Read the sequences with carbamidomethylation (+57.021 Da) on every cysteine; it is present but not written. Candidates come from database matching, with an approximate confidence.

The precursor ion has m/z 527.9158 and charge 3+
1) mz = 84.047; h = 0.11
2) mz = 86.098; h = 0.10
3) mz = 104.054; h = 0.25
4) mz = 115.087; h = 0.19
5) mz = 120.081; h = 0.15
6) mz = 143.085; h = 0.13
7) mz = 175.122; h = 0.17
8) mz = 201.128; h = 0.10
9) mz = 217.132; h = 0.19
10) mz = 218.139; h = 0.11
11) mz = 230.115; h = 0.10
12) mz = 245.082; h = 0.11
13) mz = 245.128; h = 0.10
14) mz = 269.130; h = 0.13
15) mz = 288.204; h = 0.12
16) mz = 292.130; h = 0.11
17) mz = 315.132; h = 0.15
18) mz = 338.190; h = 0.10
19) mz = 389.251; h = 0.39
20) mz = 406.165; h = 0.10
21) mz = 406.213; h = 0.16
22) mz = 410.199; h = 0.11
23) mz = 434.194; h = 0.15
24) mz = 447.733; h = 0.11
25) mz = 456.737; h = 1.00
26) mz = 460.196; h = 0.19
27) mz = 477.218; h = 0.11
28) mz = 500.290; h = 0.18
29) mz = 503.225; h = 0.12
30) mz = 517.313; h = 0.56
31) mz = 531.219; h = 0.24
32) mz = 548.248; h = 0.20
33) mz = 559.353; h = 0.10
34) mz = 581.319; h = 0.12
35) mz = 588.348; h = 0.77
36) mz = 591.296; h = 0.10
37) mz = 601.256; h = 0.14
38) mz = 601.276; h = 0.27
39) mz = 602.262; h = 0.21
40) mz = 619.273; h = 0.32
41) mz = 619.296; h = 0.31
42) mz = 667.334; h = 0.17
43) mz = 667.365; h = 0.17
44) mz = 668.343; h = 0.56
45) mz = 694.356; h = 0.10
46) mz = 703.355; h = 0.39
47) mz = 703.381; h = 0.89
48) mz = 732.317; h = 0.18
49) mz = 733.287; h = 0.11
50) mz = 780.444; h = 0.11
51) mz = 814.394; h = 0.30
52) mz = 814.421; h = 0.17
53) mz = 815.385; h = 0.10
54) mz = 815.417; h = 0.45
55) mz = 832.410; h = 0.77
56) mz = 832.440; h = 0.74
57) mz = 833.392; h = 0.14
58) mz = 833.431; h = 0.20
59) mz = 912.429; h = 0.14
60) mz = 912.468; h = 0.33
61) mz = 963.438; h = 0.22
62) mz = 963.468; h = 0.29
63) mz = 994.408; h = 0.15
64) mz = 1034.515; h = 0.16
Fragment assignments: immonium L/I at 86.10 | immonium M at 104.05 | a2 at 115.09 | immonium F at 120.08 | y1 at 175.12 | b3 at 230.12 | b4-18 at 269.13 | y2 at 288.20 | int(SGF) at 292.13 | int(DAQ) at 315.13 | y3 at 389.25 | y4-17 at 500.29 | y4 at 517.31 | b6-17 at 531.22 | b6 at 548.25 | y5 at 588.35 | b7-18 at 601.28 | b7-17 at 602.26 | b7 at 619.27 | y6 at 703.38 | b8-18 at 732.32 | b8-17 at 733.29 | y7-18 at 814.39 | y7-17 at 815.39 | y7 at 832.41 | y8 at 963.47 | b10 at 994.41 | y9 at 1034.52
Sequence: AASGFNAMEDAQTLR (99%)
Mods: none
Theoretical neutral mass: 1580.7253 Da
Error: +0.2 ppm
Share of listed intensity explained: 50%
Organism: Homo sapiens
Order not fixed by the main ion series: A1-S3, G4-N6

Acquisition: Organism of origin: Homo sapiens. Raw data were re-searched with three search engines and a combined score under target-decoy FDR control. Runs are repeated analyses of the same fibroblast line, with no experimental groups. enzyme=trypsin. Acquired on TripleTOF 5600.